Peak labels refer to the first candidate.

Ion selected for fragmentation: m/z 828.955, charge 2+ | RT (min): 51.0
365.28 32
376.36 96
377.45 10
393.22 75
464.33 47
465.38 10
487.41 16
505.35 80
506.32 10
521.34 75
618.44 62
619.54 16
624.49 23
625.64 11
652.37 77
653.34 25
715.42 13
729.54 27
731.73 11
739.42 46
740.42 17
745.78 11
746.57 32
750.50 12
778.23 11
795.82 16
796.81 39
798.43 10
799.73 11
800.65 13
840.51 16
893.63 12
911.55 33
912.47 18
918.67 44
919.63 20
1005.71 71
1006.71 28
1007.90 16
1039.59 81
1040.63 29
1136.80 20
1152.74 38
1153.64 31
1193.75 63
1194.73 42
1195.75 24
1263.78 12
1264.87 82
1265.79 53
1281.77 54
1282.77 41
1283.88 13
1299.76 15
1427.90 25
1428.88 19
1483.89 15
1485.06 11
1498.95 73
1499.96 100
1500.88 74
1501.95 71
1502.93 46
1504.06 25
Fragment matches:
| m/z | ion |
|---|---|
| 376.36 | y1 |
| 505.35 | y2 |
| 618.44 | y3 |
| 746.57 | y4 |
| 918.67 | y6 |
| 1005.71 | y7 |
| 1136.80 | y8 |
| 1193.75 | y9 |
| 1264.87 | y10 |
| 393.22 | b1 |
| 464.33 | b2 |
| 521.34 | b3 |
| 652.37 | b4 |
| 739.42 | b5 |
| 840.51 | b6 |
| 911.55 | b7 |
| 1039.59 | b8 |
| 1152.74 | b9 |
| 1281.77 | b10 |
| 487.41 | y2-H2O |
| 729.54 | y4-NH3 |
| 800.65 | y5-NH3 |
| 1263.78 | b10-H2O |
| 365.28 | a1 |
| 377.45 | y1 iso1 |
| 465.38 | b2 iso1 |
| 506.32 | y2 iso1 |
| 619.54 | y3 iso1 |
| 653.34 | b4 iso1 |
| 740.42 | b5 iso1 |
| 912.47 | b7 iso1 |
| 919.63 | y6 iso1 |
| 1006.71 | y7 iso1 |
| 1040.63 | b8 iso1 |
| 1153.64 | b9 iso1 |
| 1194.73 | y9 iso1 |
| 1265.79 | y10 iso1 |
| 1282.77 | b10 iso1 |
What it could be:
1) (tmt)-YAGMSTAQIEK(tmt) (confidence 0.99)
Mods: a TMT 6/10/11-plex tag on the N-terminus and a TMT 6/10/11-plex tag on K11 | Calculated mass: 1655.8958 Da | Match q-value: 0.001 | Protein's organism: Pelagomonas calceolata | Measured neutral mass: 1655.895 Da | Order not fixed by the main ion series: none

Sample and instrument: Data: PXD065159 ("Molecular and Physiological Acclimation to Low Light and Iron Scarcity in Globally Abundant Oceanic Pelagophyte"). The sample comes from Pelagomonas calceolata. The sample: strain: CCMP1756; material: cells; medium: Aquil synthetic seawater; mixed conditions: iron replete, deplete and resupply at high and low light, day and night, plus pooled reference; fraction: 10. Protein digestion was performed with trypsin. These are CID spectra acquired on LTQ Orbitrap Velos. Fragment tolerance: 0.5 m/z.